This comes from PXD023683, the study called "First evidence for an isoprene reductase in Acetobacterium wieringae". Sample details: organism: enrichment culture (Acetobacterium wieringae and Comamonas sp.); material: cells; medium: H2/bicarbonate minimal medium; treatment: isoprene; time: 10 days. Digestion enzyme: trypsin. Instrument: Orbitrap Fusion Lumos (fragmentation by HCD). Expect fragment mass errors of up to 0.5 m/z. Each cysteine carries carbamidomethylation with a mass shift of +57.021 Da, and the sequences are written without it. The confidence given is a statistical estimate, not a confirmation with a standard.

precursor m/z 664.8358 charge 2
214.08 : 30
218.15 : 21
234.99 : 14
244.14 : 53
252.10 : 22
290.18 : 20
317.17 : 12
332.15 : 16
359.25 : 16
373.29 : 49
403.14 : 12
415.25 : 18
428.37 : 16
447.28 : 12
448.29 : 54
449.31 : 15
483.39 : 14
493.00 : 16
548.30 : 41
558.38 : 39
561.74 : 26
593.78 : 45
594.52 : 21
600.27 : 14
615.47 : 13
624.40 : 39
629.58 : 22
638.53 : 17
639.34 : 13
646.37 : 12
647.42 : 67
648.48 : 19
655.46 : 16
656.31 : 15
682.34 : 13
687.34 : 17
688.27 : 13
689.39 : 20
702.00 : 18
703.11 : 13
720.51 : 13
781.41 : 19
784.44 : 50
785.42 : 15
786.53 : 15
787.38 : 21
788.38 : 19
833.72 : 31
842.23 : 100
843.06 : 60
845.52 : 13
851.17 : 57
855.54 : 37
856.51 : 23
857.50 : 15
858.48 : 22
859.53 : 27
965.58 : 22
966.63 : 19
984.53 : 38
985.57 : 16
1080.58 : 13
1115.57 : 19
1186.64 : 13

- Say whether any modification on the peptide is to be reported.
  The answer is no.

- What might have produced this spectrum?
  AAAMEAHVTTQAK
Chance of being right: 99%

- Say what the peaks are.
  y_2 +AK: 218.15
y_4 +TQ: 447.28
y_5 +T: 548.30
y_6 +V: 647.42
y_7 +H: 784.44
y_8 +A: 855.54
y_8++: 428.37
y_9 +E: 984.53
y_9++: 493.00
y_10 +M: 1115.57
y_10++: 558.38
y_11 +A: 1186.64
y_11++: 593.78
y_12++ +A: 629.58
b_3 +AAA: 214.08
b_7: 682.34
b_8 +V: 781.41
a_4: 317.17
y_6 isotope: 648.48
y_7 isotope: 785.42
y_8 isotope: 856.51
y_9 isotope: 985.57

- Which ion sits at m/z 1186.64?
  m/z 1186.64 represents y_11, namely the last 11 residues (AMEAHVTTQAK), charge 1+.

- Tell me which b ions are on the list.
  b3, b7 and b8.

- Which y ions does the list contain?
  y2, y4, y5, y6, y7, y8, y9, y10, y11 and y12.